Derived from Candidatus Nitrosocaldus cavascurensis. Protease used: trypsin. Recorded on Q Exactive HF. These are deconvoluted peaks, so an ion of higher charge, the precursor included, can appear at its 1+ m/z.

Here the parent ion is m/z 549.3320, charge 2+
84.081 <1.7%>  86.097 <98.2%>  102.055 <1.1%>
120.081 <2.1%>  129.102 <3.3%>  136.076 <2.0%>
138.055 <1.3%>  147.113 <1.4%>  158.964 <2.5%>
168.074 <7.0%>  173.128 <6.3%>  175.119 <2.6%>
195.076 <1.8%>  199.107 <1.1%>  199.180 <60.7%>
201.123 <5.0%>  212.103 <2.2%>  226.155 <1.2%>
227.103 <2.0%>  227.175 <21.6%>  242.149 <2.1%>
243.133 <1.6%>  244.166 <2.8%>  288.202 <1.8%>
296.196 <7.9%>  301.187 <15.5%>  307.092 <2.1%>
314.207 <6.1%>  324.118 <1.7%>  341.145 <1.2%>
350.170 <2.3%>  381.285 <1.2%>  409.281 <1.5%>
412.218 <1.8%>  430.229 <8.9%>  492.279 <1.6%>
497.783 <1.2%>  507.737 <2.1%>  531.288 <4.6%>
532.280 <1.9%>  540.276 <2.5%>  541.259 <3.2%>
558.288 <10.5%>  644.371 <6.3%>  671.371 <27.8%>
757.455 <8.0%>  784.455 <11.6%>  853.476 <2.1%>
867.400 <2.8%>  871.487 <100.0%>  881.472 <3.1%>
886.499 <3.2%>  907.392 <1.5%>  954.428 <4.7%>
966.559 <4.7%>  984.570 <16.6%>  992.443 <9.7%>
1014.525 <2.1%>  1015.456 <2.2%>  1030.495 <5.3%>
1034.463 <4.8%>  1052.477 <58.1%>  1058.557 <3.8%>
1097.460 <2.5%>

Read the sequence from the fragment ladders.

The 2+ precursor at m/z 549.3320 corresponds to a neutral mass of 1096.649 Da.

Reading from the C-terminal end, the y series starts at water plus a proton (19.018):
y1 147.113: +128.095 = K
y2 244.166: +97.053 = P
y3 301.187: +57.021 = G
y4 430.229: +129.042 = E
y5 558.288: +128.059 = Q
y6 671.371: +113.083 = L/I
y7 784.455: +113.084 = L/I
y8 871.487: +87.032 = S
y9 984.570: +113.083 = L/I
Gap between the last y ion and the whole peptide (MH+): 113.09 = L/I

b series, read from the N-terminus, beginning at a proton (1.007):
b2 227.175: +226.168 = a gap consistent with L/I + L/I
b3 314.207: +87.032 = S

Matched to ILSIIQEGPK, 1096.649 Da calc. The mass differences alone cannot distinguish L from I.

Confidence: 99%
Ions assigned: 147.11 y1, 244.17 y2, 301.19 y3, 430.23 y4, 558.29 y5, 671.37 y6, 784.46 y7, 871.49 y8, 984.57 y9, 227.18 b2, 314.21 b3, 129.10 y1-H2O, 226.16 y2-H2O, 412.22 y4-H2O, 540.28 y5-H2O, 541.26 y5-NH3, 853.48 y8-H2O, 966.56 y9-H2O, 296.20 b3-H2O, 409.28 b4-H2O, 199.18 a2, 173.13 int. LS-CO, 201.12 int. LS, 242.15 int. IQ, 84.08 imm(K-NH3), 86.10 imm(L/I), 102.06 imm(E)